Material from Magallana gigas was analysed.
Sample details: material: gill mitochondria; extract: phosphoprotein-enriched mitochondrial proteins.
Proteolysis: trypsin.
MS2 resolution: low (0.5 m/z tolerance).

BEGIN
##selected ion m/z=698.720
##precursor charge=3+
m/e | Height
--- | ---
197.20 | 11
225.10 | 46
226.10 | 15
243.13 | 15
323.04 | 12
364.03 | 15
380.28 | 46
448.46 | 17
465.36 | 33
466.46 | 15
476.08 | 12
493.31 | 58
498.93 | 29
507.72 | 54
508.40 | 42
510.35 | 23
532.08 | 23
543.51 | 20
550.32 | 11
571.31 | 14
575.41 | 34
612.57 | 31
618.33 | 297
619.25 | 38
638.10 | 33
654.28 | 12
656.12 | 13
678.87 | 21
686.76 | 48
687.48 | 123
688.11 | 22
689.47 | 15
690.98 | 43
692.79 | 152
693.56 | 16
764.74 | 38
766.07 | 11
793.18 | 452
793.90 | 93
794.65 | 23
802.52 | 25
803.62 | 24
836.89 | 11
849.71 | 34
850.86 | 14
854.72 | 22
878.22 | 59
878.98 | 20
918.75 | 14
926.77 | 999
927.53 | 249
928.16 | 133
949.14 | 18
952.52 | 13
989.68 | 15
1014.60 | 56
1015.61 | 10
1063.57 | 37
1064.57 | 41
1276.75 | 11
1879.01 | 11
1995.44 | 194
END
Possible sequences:
  QNPGIGFRPIPDVQSTLVR 0.99
Mods: none
Elemental formula: C93H152N28O27
Calculated monoisotopic mass: 2093.1382 Da
Intensity explained: 66%
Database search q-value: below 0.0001
Precursor neutral mass: 2093.138 Da
Ions assigned: 225.10 is b2-H2O; 243.13 is b2; 380.28 is b4-NH3; 493.31 is b5-NH3; 498.93 is y9-H2O++; 507.72 is y9++; 510.35 is b5; 575.41 is y5; 618.33 is y17+++; 687.48 is b13-H2O++; 690.98 is y12++; 692.79 is precursor-H2O+++; 764.74 is y13++; 793.18 is y14++; 802.52 is y7; 849.71 is y15++; 854.72 is b16++; 878.22 is y16++; 926.77 is y17++; 1014.60 is y9; 1015.61 is y9 iso1; 1063.57 is b10-NH3